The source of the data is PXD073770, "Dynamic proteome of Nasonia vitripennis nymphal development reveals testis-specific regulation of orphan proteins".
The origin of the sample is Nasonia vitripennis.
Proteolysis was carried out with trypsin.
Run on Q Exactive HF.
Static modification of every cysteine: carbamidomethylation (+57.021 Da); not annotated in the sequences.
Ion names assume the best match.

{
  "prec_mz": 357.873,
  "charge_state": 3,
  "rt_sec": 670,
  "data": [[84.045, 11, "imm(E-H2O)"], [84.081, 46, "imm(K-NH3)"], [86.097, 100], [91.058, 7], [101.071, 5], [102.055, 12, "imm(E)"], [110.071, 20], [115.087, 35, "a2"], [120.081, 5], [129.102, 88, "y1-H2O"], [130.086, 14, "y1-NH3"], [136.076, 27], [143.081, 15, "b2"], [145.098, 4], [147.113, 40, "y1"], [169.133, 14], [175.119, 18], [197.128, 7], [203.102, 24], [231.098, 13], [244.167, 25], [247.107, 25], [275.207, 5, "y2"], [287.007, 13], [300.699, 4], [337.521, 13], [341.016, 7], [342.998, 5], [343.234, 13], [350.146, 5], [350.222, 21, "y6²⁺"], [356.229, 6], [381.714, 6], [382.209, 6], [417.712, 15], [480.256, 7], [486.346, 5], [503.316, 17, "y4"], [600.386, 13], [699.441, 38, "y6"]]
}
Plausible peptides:
1. AATEPVVEKK: 99%
PTMs: none; Theoretical neutral mass: 1070.5972 Da; Share of listed intensity explained: 45%; Species: Nasonia vitripennis; Measured neutral mass: 1070.597 Da; Order not fixed by the main ion series: T3-E4, P5-V6, V7-E8